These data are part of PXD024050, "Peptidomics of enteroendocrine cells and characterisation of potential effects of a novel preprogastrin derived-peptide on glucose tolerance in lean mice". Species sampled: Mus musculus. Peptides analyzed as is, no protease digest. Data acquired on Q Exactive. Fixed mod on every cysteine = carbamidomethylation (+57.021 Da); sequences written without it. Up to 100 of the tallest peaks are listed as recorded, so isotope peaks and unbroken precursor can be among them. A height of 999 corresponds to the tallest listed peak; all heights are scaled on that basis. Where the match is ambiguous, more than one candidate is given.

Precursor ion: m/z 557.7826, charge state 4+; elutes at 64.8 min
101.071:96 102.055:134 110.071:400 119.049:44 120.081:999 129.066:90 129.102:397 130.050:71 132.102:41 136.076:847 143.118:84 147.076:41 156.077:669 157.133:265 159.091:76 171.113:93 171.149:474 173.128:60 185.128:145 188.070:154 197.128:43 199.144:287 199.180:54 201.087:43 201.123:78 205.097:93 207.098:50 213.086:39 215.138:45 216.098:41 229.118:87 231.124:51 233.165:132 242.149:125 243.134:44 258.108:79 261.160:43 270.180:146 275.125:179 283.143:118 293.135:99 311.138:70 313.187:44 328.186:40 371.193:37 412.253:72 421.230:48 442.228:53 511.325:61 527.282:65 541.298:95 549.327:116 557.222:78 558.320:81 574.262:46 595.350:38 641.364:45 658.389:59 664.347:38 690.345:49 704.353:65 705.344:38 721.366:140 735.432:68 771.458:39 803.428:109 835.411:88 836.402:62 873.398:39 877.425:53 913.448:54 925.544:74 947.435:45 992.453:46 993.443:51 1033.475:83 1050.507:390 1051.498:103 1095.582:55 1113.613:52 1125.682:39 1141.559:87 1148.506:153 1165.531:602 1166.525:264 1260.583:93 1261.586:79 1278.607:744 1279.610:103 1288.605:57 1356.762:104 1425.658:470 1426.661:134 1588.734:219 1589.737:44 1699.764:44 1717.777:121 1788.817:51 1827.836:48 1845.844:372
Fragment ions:
156.077  y1+ +H
293.135  y2+ +H
421.230  y3+ +K
549.327  y4+ +K
664.347  y5+ +D
721.366  y6+ +G
835.411  y7+ +N
1050.507  y9+ +SQ
1165.531  y10+ +D
1278.607  y11+ +L
1425.658  y12+ +F
1588.734  y13+ +Y
1717.777  y14+ +E
1788.817  y15+ +A
1845.844  y16+ +G
199.144  b2+ +VV
270.180  b3+ +A
511.325  b6+ +LGA
803.428  b8+ +EY
275.125  y2-H2O+
704.353  y6-NH3+
1033.475  y9-NH3+
1148.506  y10-NH3+
574.262  y10-H2O++
1260.583  y11-H2O+
1699.764  y14-H2O+
1827.836  y16-H2O+
171.149  a2+
129.066  int GA
143.118  int VA-CO
157.133  int AL-CO
171.113  int VA
185.128  int AL
201.087  int AE
201.123  int LD-CO
216.098  int SQ
229.118  int LD
233.165  int FL-CO
242.149  int ALG
258.108  int GAE
261.160  int FL
283.143  int YF-CO
311.138  int YF
313.187  int ALGA
371.193  int LGAE
101.071  immonium Q
102.055  immonium E
110.071  immonium H
120.081  immonium F
136.076  immonium Y
1166.525  y10+ iso1
1261.586  y11-H2O+ iso1
1279.610  y11+ iso1
1426.661  y12+ iso1
1589.737  y13+ iso1
ID: VVALGAEYFLDSQNGDKKHH - high, 99%
Modifications: none
Elemental formula: C99H150N28O31
Precursor mass error: -0.4 ppm
Share of listed intensity explained: 78%
Bond coverage: 17 of 19
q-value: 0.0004
Measured neutral mass: 2227.101 Da
Order not shown by the fragments: S12-Q13